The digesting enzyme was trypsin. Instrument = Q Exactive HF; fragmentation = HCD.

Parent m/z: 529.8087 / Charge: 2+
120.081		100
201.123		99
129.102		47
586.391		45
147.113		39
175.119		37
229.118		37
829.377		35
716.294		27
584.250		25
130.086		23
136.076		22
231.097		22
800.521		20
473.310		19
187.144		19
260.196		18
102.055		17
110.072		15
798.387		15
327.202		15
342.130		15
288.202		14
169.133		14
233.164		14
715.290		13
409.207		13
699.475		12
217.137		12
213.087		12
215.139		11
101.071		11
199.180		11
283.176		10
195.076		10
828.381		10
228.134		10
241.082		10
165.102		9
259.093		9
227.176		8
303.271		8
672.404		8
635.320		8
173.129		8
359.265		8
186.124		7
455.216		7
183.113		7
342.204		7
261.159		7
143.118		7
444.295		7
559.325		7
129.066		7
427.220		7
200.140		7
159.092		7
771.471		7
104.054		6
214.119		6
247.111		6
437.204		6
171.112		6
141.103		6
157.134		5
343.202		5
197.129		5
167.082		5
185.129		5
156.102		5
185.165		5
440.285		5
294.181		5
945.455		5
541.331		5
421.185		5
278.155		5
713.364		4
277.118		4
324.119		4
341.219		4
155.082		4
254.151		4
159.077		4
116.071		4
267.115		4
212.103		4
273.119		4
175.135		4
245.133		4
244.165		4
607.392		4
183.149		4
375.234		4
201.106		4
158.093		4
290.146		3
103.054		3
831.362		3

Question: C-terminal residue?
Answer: Lysine (K)

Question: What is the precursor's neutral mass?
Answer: Taking the proton mass 1.00728 off the m/z and then multiplying by 2 gives 1057.603 Da.

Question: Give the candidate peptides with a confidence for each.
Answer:
- EETLLNVIK, 99%

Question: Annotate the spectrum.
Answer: 147.113: y1 +K; 260.196: y2 +I; 359.265: y3 +V; 473.310: y4 +N; 586.391: y5 +L; 699.475: y6 +L; 800.521: y7 +T; 259.093: b2 +EE; 129.102: y1-H2O; 130.086: y1-NH3; 241.082: b2-H2O; 342.130: b3-H2O; 455.216: b4-H2O; 102.055: a1; 231.097: a2; 327.202: int. LNV; 341.219: int. LLN; 440.285: int. LLNV
Probable second peptide in the scan: DILMYMDR (2+), giving 175.119: y1; 229.118: b2; 290.146: y2; 342.204: b3; 421.185: y3; 584.250: y4; 715.290: y5